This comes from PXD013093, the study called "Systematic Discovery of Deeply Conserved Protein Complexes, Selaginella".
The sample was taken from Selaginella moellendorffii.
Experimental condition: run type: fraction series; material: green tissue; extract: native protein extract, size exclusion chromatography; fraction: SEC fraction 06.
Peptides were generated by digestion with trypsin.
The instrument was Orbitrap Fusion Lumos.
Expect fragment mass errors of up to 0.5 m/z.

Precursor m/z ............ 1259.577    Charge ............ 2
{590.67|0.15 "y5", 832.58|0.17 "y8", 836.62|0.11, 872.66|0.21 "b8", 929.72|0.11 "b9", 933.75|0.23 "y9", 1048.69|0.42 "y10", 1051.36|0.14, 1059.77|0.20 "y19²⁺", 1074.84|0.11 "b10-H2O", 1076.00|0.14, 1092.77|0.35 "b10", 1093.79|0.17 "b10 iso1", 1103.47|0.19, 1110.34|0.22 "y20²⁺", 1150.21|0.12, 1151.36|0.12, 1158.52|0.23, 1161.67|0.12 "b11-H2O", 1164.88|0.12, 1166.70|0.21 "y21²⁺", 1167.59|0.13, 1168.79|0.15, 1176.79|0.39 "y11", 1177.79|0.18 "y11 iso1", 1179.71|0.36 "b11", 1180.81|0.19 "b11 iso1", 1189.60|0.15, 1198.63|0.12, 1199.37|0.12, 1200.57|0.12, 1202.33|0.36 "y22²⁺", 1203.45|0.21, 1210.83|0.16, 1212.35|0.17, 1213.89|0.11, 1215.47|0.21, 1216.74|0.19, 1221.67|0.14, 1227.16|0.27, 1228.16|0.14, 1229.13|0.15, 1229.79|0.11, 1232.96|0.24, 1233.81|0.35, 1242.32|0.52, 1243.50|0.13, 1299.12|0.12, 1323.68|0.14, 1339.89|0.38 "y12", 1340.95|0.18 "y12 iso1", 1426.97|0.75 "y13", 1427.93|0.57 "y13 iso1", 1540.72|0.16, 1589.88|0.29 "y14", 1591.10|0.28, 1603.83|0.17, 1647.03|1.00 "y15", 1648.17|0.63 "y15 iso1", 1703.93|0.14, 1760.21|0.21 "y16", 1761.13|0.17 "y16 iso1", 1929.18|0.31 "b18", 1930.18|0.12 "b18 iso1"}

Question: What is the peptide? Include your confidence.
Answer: DALTTEQLGYSYQDTGNAWASAR
Match confidence: 0.99
Lower-ranked matches: nothing close

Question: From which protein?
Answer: Tyrosinase copper-binding domain-containing protein (SELMODRAFT_164684, D8QTP9), residues 415 to 437.